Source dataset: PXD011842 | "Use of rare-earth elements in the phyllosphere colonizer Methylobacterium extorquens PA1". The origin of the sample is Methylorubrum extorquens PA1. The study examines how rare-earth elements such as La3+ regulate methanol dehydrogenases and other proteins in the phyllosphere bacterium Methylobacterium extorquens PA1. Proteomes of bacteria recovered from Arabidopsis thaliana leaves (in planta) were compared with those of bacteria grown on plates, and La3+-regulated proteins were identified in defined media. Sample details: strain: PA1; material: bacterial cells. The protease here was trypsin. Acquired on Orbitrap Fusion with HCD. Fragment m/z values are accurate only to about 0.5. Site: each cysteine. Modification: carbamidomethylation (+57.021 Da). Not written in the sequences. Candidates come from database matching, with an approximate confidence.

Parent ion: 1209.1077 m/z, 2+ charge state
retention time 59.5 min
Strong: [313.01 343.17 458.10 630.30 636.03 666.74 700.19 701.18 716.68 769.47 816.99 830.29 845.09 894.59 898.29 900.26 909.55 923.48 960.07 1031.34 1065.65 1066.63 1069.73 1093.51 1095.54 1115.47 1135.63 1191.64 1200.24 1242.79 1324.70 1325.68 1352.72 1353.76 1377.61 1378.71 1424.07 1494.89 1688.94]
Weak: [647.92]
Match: VQEASDVGHAVSGDPAQVVLDAPR
Estimated probability: 0.90
Lower-ranked matches: none in contention
PTMs: none
Precursor error: +1.1 ppm
Matched intensity: 60%
Bond coverage: 10 of 23
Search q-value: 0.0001
Protein match: Uncharacterized protein (TK0001_4873, A0A2N9AVZ1)
Residues: 2-25
Organism: Methylorubrum extorquens
Measured neutral mass: 2416.201 Da
Order not fixed by the main ion series: V1-Q2, A4-D6, G8-H9, A10-V11, S12-D14, P15-Q17, V18-L20, A22-R24
Identified fragments:
* 343.17 = y3
* 458.10 = y4
* 769.47 = y7
* 1065.65 = y10
* 1324.70 = y13
* 1494.89 = y15
* 1688.94 = y17
* 845.09 = y17^2
* 894.59 = y18^2
* 1031.34 = y21^2
* 1095.54 = y22^2
* 630.30 = b6
* 923.48 = b9
* 1093.51 = b11
* 1352.72 = b14
* 1200.24 = precursor-H2O^2
* 1066.63 = y10 isotope
* 1325.68 = y13 isotope
* 1353.76 = b14 isotope